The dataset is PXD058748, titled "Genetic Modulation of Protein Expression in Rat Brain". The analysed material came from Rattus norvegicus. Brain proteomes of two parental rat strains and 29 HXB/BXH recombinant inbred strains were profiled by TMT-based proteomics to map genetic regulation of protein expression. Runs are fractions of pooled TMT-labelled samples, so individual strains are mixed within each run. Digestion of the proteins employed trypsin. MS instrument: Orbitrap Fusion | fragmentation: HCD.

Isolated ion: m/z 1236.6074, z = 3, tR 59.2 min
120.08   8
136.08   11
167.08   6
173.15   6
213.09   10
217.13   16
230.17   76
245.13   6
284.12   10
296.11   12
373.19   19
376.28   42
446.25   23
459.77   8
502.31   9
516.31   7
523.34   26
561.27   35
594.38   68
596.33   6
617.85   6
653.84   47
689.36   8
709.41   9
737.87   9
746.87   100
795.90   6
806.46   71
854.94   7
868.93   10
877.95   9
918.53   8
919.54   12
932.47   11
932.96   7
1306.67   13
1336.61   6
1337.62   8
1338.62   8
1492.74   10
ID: (tmt)-TDDK(tmt)IC(cam)DADPFQMENVQC(cam)YLPDAFK(tmt), probability 99%
Modified residues: a TMT 6/10/11-plex tag on the N-terminus, a TMT 6/10/11-plex tag on K4, carbamidomethylation on C6, carbamidomethylation on C18 and a TMT 6/10/11-plex tag on K25; Molecular formula: C154[13C]12H254N35[15N]3O51S3; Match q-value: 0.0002; Source protein: Adhesion G protein-coupled receptor L1 (Adgrl1, O88917); Position in protein: 66-90; Species: Rattus norvegicus; Precursor neutral mass: 3706.800 Da; Residues whose order the peaks leave open: T1-D2, P10-F11, M13-Y19
Peak identities:
m/z 120.08: immonium F
m/z 136.08: immonium Y
m/z 213.09: DP internal
m/z 217.13: PF-CO internal
m/z 230.17: whole tag
m/z 245.13: PF internal
m/z 284.12: ADP internal
m/z 373.19: PFQ internal
m/z 376.28: y1
m/z 446.25: b2
m/z 459.77: b4^2
m/z 516.31: b5^2
m/z 523.34: y2
m/z 561.27: b3
m/z 594.38: y3
m/z 596.33: b6^2
m/z 653.84: b7^2
m/z 689.36: b8^2
m/z 709.41: y4
m/z 737.87: b9-H2O^2
m/z 746.87: b9^2
m/z 806.46: y5
m/z 868.93: b11^2
m/z 918.53: b4
m/z 919.54: y6
m/z 932.96: b12^2
m/z 1306.67: b7
m/z 1492.74: b9